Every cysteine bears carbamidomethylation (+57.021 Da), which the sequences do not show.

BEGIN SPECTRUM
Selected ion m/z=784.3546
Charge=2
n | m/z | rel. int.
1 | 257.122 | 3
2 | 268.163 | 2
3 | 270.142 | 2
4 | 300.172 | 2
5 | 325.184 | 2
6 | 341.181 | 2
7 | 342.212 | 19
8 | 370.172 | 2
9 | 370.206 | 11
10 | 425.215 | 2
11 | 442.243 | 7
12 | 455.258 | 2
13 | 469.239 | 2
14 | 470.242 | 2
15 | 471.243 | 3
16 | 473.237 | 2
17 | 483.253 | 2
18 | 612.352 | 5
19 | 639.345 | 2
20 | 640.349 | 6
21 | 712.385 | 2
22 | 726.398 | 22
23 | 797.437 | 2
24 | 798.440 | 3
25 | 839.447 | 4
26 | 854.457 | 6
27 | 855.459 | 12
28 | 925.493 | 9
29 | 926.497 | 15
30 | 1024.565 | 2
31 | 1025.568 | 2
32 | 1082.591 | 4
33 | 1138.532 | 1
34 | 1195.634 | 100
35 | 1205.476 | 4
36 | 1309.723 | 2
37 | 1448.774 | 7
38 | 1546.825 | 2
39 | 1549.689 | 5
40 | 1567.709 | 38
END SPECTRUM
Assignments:
1138.532: y11
1567.709: precursor
Suggested sequence: NWETEITAQPDGGK, carrying a sodium ion in place of a proton (+21.982 Da) at an undetermined site, probability 40%; or something unlisted, probability 60%
Precursor neutral mass: 1566.695 Da

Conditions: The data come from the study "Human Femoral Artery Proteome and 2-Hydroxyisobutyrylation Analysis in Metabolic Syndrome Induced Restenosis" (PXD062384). The sample material stems from Homo sapiens. The study examines how metabolic syndrome relates to restenosis after stenting in peripheral arterial disease, profiling the proteome and lysine 2-hydroxyisobutyrylation (Khib) in human femoral artery tissue. Whole-proteome and Khib-modified peptide analyses were performed on restenotic vessels from patients with and without metabolic syndrome. enzyme=trypsin. Measured on timsTOF Pro. Fragment peaks have been charge-reduced to 1+ wherever their charge could be determined.